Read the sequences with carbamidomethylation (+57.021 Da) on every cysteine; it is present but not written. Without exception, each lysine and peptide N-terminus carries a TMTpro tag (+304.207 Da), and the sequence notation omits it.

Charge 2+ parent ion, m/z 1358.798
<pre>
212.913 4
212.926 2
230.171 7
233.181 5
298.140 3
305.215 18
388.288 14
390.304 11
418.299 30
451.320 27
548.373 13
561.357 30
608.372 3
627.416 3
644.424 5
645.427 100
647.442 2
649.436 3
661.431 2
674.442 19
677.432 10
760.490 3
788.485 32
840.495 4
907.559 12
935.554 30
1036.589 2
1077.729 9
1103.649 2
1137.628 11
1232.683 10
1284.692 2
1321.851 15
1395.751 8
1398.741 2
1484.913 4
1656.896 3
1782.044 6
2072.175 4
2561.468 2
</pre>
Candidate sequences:
1) IE[Methyl]INFPAEYPFKPPK	fairly high
Modifications: methylation on E2
Monoisotopic mass: 2715.5821 Da
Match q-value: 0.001
Protein match: Ubiquitin-conjugating enzyme E2 L3 (UBE2L3, P68036)
Protein's organism: Homo sapiens
Fragment assignments:
298.140,PAE internal
305.215,whole tag
390.304,a1
418.299,b1
451.320,y1
548.373,y2
561.357,b2
627.416,y3-H2O
645.427,y3
674.442,b3
677.432,PFK internal
760.490,a4
788.485,b4
840.495,YPFK internal
907.559,a5
935.554,b5
1036.589,b12++
1077.729,y4
1103.649,b7
1232.683,b8
1321.851,y6
1395.751,b9
1484.913,y7
1782.044,y10
2072.175,b12

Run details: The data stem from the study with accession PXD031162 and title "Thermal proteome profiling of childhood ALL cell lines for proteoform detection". Source organism: Homo sapiens. Sample details: material: cells; health: childhood B cell precursor acute lymphoblastic leukemia; extract: soluble protein after heat treatment; fraction: 55. Proteolytic enzyme: trypsin. Precursors were fragmented using HCD; instrument: Q Exactive HF.